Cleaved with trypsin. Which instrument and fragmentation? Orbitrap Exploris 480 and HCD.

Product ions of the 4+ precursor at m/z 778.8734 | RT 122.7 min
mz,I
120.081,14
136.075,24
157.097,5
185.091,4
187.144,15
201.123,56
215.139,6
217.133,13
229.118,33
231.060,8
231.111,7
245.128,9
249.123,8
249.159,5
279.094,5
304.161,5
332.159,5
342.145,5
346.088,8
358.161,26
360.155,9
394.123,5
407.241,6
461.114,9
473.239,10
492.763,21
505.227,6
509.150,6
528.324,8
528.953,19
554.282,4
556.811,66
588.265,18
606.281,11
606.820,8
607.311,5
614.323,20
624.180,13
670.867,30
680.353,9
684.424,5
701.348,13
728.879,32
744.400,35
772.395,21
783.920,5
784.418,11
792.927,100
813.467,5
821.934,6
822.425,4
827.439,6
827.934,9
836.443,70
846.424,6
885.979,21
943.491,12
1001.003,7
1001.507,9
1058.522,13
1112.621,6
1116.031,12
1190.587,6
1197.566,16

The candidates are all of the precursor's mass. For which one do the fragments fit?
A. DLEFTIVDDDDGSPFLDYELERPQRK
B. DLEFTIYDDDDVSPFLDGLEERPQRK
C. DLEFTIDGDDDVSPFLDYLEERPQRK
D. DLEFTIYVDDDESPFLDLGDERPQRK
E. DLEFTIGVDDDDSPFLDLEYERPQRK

Answer: B, DLEFTIYDDDDVSPFLDGLEERPQRK. The counts of b and y ions that match are 9 for A, 22 for B, 9 for C, 11 for D and 9 for E.

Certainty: 99%
Peak assignments: 120.081 imm F, 136.075 imm Y, 157.097 int(SP-28), 185.091 int(SP), 187.144 int(TI-28), 201.123 a2, 215.139 int(TI), 217.133 int(PF-28), 229.118 b2, 231.060 int(DD), 231.111 int(FT-18), 245.128 int(PF), 249.123 int(FT), 332.159 int(SPF), 346.088 int(DDD), 358.161 b3, 394.123 int(YDD), 407.241 y6^2, 461.114 int(DDDD), 473.239 int(PFLD), 505.227 b4, 509.150 int(YDDD), 528.324 y4, 528.953 y13^3, 556.811 y9^2, 588.265 b5-18, 606.281 b5, 614.323 y10^2, 670.867 y11^2, 684.424 y5, 701.348 b6-18, 744.400 y12^2, 783.920 y13-18^2, 784.418 y13-17^2, 792.927 y13^2, 813.467 y6, 827.439 y14-18^2, 827.934 y14-17^2, 836.443 y14^2, 885.979 y15^2, 943.491 y16^2, 1001.003 y17^2, 1001.507 y17^2 isotope, 1058.522 y18^2, 1112.621 y9, 1116.031 y19^2, 1197.566 y20^2